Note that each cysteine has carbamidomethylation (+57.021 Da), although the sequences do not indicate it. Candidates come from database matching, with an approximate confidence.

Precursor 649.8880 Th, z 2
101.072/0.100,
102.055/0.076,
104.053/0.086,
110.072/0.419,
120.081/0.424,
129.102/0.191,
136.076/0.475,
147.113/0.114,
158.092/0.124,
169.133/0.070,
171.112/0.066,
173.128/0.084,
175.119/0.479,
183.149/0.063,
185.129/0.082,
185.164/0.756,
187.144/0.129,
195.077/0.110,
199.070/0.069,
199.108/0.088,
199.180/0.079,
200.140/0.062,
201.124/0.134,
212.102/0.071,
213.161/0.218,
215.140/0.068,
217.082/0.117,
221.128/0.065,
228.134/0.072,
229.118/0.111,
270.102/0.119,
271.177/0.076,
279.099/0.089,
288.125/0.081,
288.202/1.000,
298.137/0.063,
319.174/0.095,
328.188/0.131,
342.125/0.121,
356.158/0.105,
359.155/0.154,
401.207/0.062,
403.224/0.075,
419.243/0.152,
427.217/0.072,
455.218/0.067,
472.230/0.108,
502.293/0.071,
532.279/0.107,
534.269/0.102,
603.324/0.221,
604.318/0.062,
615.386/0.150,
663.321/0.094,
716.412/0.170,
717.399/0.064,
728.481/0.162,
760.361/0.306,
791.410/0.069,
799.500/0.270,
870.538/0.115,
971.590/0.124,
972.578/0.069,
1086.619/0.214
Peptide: LVDTAALIVDLR (near certain)
Modifications: none; Calculated monoisotopic mass: 1297.7606 Da; Error: +0.7 ppm; Backbone bonds with an ion: 9 of 11; From protein: Retinol-binding protein 3 (Rbp3, P49194); Protein's organism: Mus musculus; Measured neutral mass: 1297.761 Da
Peaks accounted for: 158.092 is y1-NH3, 175.119 is y1, 185.164 is a2, 213.161 is b2, 271.177 is y2-NH3, 288.202 is y2, 328.188 is b3, 359.155 is internal-DTAA, 403.224 is y3, 502.293 is y4, 615.386 is y5, 799.500 is y7, 870.538 is y8, 971.590 is y9, 1086.619 is y10

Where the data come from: Organism: Mus musculus. Enzyme used for proteolysis: trypsin. The mass spectrometer used was LTQ Orbitrap Velos, with HCD as the fragmentation method.